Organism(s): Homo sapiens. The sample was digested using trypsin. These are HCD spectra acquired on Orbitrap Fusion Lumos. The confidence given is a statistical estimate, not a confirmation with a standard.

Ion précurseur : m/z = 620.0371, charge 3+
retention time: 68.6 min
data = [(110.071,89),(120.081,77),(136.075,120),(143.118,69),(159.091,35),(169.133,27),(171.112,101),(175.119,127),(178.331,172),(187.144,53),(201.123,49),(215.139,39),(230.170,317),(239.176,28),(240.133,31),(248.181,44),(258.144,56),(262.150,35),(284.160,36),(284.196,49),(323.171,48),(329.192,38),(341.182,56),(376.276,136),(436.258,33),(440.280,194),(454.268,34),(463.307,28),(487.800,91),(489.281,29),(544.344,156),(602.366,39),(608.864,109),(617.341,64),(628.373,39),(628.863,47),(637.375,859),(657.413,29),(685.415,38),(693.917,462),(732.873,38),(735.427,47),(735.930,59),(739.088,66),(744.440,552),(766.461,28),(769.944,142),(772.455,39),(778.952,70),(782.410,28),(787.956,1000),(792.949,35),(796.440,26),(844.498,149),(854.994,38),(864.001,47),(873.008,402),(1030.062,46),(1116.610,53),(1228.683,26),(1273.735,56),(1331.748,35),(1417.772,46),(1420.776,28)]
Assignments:
y1 +R 175.119
y2 +S 262.150
y4 +NL 489.281
y5 +Q 617.341
y6²⁺ +K(+229.16) 487.800
y7²⁺ +L 544.344
y8²⁺ +E 608.864
y9 +G 1273.735
y9²⁺ 637.375
y10²⁺ +L 693.917
y11²⁺ +T 744.440
y12²⁺ +S 787.956
y13²⁺ +L 844.498
y14²⁺ +G 873.008
b2 +LG 171.112
b3 +L 284.196
b11²⁺ 685.415
y9-H2O²⁺ 628.373
y9-NH3²⁺ 628.863
y11-NH3²⁺ 735.930
y12-H2O²⁺ 778.952
y14-H2O²⁺ 864.001
b5-H2O 454.268
a2 143.118
internal TL-CO 187.144
internal LS 201.123
internal TL 215.139
internal GLS-H2O 240.133
internal GLS 258.144
internal GELK(+229.16) 657.413
whole tag 230.170
Putative IDs:
1. LGLSTLGELK(+229.16)QNLSR (firm, 99%)
Formula: C78[13C]4H145N22[15N]O25; Calculated monoisotopic mass: 1857.0887 Da; Share of listed intensity explained: 73%; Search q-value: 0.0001; Source protein: Tumor protein D54 (TPD52L2, O43399); Location: 81-95; Organism: Homo sapiens; Precursor neutral mass: 1857.089 Da